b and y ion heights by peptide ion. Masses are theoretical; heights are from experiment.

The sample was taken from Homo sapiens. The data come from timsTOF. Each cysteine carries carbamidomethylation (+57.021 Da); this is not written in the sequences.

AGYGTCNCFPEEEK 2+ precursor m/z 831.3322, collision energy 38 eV
• 276.155 50 y2
• 349.151 94 b4
• 405.198 80 y3
• 450.198 53 b5
• 534.241 94 y4
• 610.229 35 b6
• 631.293 100 y5
• 724.272 67 b7
• 778.362 73 y6
• 884.303 30 b8
• 938.392 68 y7
• 1031.371 83 b9
• 1052.435 73 y8
• 1212.466 42 y9
• 1257.466 98 b11
• 1370.535 83 y11
• 1386.509 60 b12

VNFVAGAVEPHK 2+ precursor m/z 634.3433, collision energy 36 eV
• 214.119 29 b2
• 284.172 23 y2
• 361.187 48 b3
• 381.224 100 y3
• 460.255 34 b4
• 510.267 28 y4
• 588.314 30 b6
• 609.336 20 y5
• 659.351 10 b7
• 680.373 9 y6
• 737.394 42 y7
• 758.420 8 b8
• 808.431 72 y8
• 907.500 14 y9
• 1054.568 20 y10
• 1168.611 10 y11

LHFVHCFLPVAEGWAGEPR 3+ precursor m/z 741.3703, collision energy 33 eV
• 272.172 40 y2
• 358.180 68 y6(2+)
• 397.692 73 b6(2+)
• 398.219 54 b3
• 401.214 45 y3
• 451.212 61 y8(2+)
• 458.236 69 y4
• 471.226 47 b7(2+)
• 486.730 91 y9(2+)
• 527.768 91 b8(2+)
• 529.273 38 y5
• 576.295 73 b9(2+)
• 584.791 92 y11(2+)
• 625.829 84 b10(2+)
• 634.346 67 b5
• 641.333 76 y12(2+)
• 661.347 67 b11(2+)
• 715.352 42 y6
• 725.869 22 b12(2+)
• 754.379 42 b13(2+)
• 772.374 41 y7
• 794.377 51 b6
• 847.419 72 b14(2+)
• 882.938 72 b15(2+)
• 901.416 46 y8
• 911.448 72 b16(2+)
• 941.445 41 b7
• 972.453 78 y9
• 975.970 72 b17(2+)
• 1054.529 54 b8
• 1071.522 100 y10
• 1168.575 33 y11

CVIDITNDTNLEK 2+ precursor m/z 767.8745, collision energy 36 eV
• 260.106 100 b2
• 373.190 86 b3
• 488.217 94 b4
• 601.301 46 b5
• 719.357 66 y6
• 816.392 31 b7
• 833.400 39 y7
• 931.419 36 b8
• 934.448 97 y8
• 1047.532 41 y9
• 1162.559 95 y10
• 1275.643 47 y11

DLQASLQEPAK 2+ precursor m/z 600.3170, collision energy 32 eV
• 315.203 50 y3
• 357.177 57 b3
• 428.214 47 b4
• 572.304 24 y5
• 685.388 46 y6
• 772.420 100 y7
• 843.457 43 y8
• 885.431 34 b8
• 971.516 38 y9
• 1053.521 35 b10

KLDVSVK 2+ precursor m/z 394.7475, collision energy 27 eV
• 333.213 59 y3
• 357.213 31 b3
• 432.282 43 y4
• 456.282 23 b4
• 543.314 9 b5
• 547.309 100 y5
• 642.382 38 b6
• 660.393 50 y6

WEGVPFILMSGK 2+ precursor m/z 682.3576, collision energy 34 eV
• 291.166 21 y3
• 316.129 34 b2
• 373.151 100 b3
• 422.207 23 y4
• 472.219 43 b4
• 535.291 36 y5
• 648.375 8 y6
• 716.340 10 b6
• 795.443 6 y7
• 829.424 21 b7
• 892.496 68 y8
• 942.508 20 b8
• 991.565 7 y9
• 1048.586 25 y10
• 1177.629 29 y11

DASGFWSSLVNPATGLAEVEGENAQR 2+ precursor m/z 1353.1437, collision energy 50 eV
• 303.178 72 y2
• 664.273 67 b6
• 674.322 94 y6
• 803.364 82 y7
• 902.433 89 y8
• 951.421 63 b9
• 1031.475 99 y9
• 1050.489 78 b10
• 1102.512 67 y10
• 1164.532 44 b11
• 1272.618 100 y12
• 1541.755 54 y15
• 1655.798 48 y16

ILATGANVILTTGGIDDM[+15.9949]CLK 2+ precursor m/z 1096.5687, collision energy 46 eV
• 420.228 93 y3
• 456.282 64 b5
• 527.319 100 b6
• 567.263 34 y4
• 641.362 52 b7
• 682.290 42 y5
• 740.430 56 b8
• 853.514 75 b9
• 967.422 35 y8
• 1125.491 73 y10
• 1226.539 52 y11
• 1282.737 68 b14
• 1339.623 57 y12
• 1551.776 80 y14

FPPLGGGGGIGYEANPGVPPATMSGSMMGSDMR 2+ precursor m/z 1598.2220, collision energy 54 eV
• 306.159 100 y2
• 1058.406 44 y10
• 1273.621 42 b14
• 1387.664 54 b15
• 1555.637 66 y15